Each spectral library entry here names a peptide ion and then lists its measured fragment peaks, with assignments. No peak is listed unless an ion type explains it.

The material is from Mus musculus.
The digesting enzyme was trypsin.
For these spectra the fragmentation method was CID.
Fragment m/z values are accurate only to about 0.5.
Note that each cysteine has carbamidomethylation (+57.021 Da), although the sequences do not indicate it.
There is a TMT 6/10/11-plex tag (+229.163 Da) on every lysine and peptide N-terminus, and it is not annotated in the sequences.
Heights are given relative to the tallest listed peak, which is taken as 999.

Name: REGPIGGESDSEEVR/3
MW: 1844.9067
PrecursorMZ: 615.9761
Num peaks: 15
274.22 235 y2
403.23 55 y3
420.35 23 b6++
513.33 126 b8++
555.24 37 b3-NH3
556.74 45 b9++
609.95 99 parent-H2O+++
619.26 118 y5
713.38 25 b12-H2O++
722.23 146 b12++ or y14-NH3++
734.18 28 y6
786.85 999 b13++
821.26 74 y7
836.19 123 b14++
1064.30 42 y10
Certainty: firm

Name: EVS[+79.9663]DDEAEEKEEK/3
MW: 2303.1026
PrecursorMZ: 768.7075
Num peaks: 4
716.62 28 y8-H2O++
725.62 35 y8++
736.27 999 parent-H3PO4+++
783.12 47 y9++
Certainty: firm

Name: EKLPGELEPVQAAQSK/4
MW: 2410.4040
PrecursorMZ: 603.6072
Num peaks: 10
376.24 999 y1
377.29 292 y1 13C
463.32 927 y2
464.38 214 y2 13C
591.24 744 y3
650.61 467 y10++
662.30 100 y4
678.37 628 b8++
875.91 538 b12++
911.50 609 b13++
Certainty: firm

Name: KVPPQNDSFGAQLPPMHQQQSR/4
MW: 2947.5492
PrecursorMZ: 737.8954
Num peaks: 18
518.14 22 y4
554.91 999 y9++
619.27 149 b7++
646.21 51 y5
647.39 21 y5 13C
663.13 114 b8++
686.10 102 b2
765.01 233 b10++ or y6-H2O
783.43 55 b3
800.51 208 b11++
864.93 474 b12++
914.16 23 y7
921.21 707 b13++
1011.17 92 y8
1012.25 69 y8 13C
1108.25 284 y9
1109.29 201 y9 13C
1131.92 61 y20++
Certainty: firm

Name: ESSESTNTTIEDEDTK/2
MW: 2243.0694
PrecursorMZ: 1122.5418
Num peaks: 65
376.30 62 y1
418.28 21 a2
446.29 53 b2
477.34 865 y2
478.31 47 y2 13C
505.30 20 a3
515.23 24 b3-H2O
533.34 63 b3
574.24 21 y3-H2O
592.34 153 y3
634.24 77 a4
644.21 29 b4-H2O
662.20 272 b4
663.32 24 b4 13C
703.36 107 y4-H2O
721.31 703 y4
722.33 59 y4 13C
749.25 119 b5
818.37 17 y5-H2O
822.23 21 a6
832.25 51 b6-H2O
836.42 340 y5
850.26 109 b6
936.40 22 a7
946.25 26 b7-H2O
947.35 95 b7-NH3 or y6-H2O
964.33 176 b7
965.45 502 y6
1037.44 25 a8
1047.45 40 b8-H2O
1060.45 17 y7-H2O
1065.39 183 b8
1078.60 268 y7
1113.72 947 parent-H2O++
1148.64 90 b9-H2O
1166.53 197 b9
1179.62 246 y8
1261.49 124 b10-H2O
1279.53 243 b10
1377.51 28 y10-NH3
1390.56 18 b11-H2O
1391.45 23 b11-NH3
1394.70 215 y10
1408.82 323 b11
1495.57 140 y11
1496.48 32 y11 13C
1505.56 51 b12-H2O
1523.59 765 b12
1524.64 171 b12 13C
1564.65 45 y12-H2O
1582.67 344 y12
1583.76 66 y12 13C
1652.61 155 b13
1653.60 37 b13 13C
1693.71 20 y13-H2O
1711.62 71 y13
1749.57 86 b14-H2O
1750.57 84 b14-H2O 13C
1767.59 999 b14
1768.70 269 b14 13C
1780.69 20 y14-H2O
1798.67 96 y14
1868.63 98 b15
1885.70 210 y15
1886.66 58 y15 13C
Certainty: firm